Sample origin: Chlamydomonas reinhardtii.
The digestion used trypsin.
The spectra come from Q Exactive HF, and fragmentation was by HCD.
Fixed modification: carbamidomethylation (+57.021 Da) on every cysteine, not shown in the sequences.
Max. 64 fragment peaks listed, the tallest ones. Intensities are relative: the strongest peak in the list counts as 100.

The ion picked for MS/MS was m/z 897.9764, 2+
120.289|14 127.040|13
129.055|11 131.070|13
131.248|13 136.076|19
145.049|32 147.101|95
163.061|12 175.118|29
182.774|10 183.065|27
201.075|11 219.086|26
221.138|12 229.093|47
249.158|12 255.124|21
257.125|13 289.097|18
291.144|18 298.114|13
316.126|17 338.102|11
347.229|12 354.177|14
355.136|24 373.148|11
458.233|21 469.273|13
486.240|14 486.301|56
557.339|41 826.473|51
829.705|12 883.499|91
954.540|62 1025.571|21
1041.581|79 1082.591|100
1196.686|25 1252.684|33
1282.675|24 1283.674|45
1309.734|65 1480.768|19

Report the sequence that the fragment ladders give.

The precursor ion (m/z 897.9764, charge 2+) has a neutral mass of 1793.938 Da.

Reading the y ions from the C-terminus, with water plus a proton (19.018) as the start:
y1 175.118: +156.100 = R
y ion 486.301: +311.183 = a stretch that the mass alone does not identify
y ion 557.339: +71.038 = A
y ion 826.473: +269.134 = a stretch that the mass alone does not identify
y ion 883.499: +57.026 = G
y ion 954.540: +71.041 = A
y ion 1025.571: +71.031 = A
y ion 1082.591: +57.020 = G
y ion 1252.684: +170.093 = possibly A + V, or G + L/I
The whole peptide (MH+) lies 542.26 above the last y ion, matching a stretch that the mass alone does not identify

b series | from N-terminus | start H+ (1.007):
b2 229.093: +228.086 = possibly M + P, or N + N
b3 316.126: +87.033 = S
b4 373.148: +57.022 = G
b5 486.240: +113.092 = L/I

Between the cleavages of b 486.240 and y 1252.684, by the precursor mass: 57.03 = G

Together the steps give <228.086>SGLG<170.093>GAAG<269.134>A<311.183>R, with each open stretch written as its mass. I and L are not distinguished.

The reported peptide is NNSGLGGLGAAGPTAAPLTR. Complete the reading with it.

228.086 Da is NN, whose residues add up to 228.086.
170.093 Da is GL, whose residues add up to 170.106.
269.134 Da is PTA, whose residues add up to 269.138.
311.183 Da is PLT, whose residues add up to 311.185.
Whole peptide: calculated 1793.938 Da, measured 1793.938.

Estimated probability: 99%
Peak annotations:
175.118	y1
229.093	b2
257.125	GAAG internal
298.114	b3-H2O
316.126	b3
355.136	b4-H2O
373.148	b4
458.233	a5
469.273	y4-NH3
486.240	b5
486.301	y4
557.339	y5
826.473	y8
883.499	y9
954.540	y10
1025.571	y11
1082.591	y12
1252.684	y14
1309.734	y15